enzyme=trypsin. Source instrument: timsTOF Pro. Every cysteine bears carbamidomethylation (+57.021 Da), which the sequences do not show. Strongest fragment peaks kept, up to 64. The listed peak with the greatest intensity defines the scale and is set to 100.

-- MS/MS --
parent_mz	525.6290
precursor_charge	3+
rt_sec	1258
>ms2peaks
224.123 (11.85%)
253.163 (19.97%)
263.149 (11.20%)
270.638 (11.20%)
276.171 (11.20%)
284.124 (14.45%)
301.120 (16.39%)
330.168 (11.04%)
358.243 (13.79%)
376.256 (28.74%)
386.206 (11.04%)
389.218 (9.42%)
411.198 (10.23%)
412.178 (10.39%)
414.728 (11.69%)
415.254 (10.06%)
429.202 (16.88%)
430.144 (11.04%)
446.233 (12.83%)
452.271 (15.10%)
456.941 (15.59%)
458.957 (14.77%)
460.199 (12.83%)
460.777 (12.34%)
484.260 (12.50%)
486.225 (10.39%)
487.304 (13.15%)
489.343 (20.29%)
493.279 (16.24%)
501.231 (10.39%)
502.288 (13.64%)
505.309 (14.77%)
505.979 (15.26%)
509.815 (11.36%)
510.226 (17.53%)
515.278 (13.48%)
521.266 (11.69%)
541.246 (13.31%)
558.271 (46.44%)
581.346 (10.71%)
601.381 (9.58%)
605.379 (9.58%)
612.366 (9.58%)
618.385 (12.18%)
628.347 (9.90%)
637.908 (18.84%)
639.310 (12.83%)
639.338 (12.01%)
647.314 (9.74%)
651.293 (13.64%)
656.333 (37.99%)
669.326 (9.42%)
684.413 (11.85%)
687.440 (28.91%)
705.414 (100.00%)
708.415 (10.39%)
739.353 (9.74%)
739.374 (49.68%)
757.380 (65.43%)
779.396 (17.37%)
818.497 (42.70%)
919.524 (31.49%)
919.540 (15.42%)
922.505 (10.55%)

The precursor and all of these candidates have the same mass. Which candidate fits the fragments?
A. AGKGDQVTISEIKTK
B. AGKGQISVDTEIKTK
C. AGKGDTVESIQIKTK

Answer: A
Number of matched b and y ions: 10 for A, 3 for B and 3 for C.

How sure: 0.99
Marked peaks: 330.17: int ISE | 358.24: y3-H2O+ | 376.26: y3+ | 411.20: b5-H2O+ | 412.18: b5-NH3+ | 429.20: b5+ | 489.34: y4+ | 509.82: y9++ | 618.39: y5+ | 639.31: b7-NH3+ | 656.33: b7+ | 705.41: y6+ | 739.37: b8-H2O+ | 757.38: b8+ | 818.50: y7+ | 919.54: y8+